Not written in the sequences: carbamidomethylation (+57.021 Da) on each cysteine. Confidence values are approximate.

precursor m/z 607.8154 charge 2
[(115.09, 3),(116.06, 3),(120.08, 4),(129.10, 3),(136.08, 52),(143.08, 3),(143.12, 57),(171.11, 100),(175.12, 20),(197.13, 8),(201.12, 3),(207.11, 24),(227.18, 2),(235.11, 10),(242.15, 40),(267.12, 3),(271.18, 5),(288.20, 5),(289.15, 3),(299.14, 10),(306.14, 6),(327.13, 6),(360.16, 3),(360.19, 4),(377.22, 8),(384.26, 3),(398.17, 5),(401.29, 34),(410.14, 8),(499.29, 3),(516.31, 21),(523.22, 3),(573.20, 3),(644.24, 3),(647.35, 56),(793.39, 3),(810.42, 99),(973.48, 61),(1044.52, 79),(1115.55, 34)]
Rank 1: VAAYYMDILR, 99%
Modifications: none | Monoisotopic mass: 1213.6165 Da | Precursor mass error: -0.2 ppm | Matched intensity: 94% | Bonds covered: 9 of 9 | Measured neutral mass: 1213.616 Da
Labelled peaks:
y1: 175.12
y2: 288.20
y3: 401.29
y4: 516.31
y5: 647.35
y6: 810.42
y7: 973.48
y8: 1044.52
y9: 1115.55
b2: 171.11
b3: 242.15
y2-NH3: 271.18
y3-NH3: 384.26
y4-NH3: 499.29
y6-NH3: 793.39
a2: 143.12
int(AA-CO): 115.09
int(AA): 143.08
int(AY-CO): 207.11
int(IL): 227.18
int(AY): 235.11
int(YY-CO): 299.14
int(AAY): 306.14
int(YY): 327.13
int(MDI): 360.16
int(AYY): 398.17
int(YMD): 410.14
int(YYMD): 573.20
Y immonium: 136.08

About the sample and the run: Protein digestion was performed with trypsin. Instrument: Orbitrap Exploris 480 (fragmentation by HCD).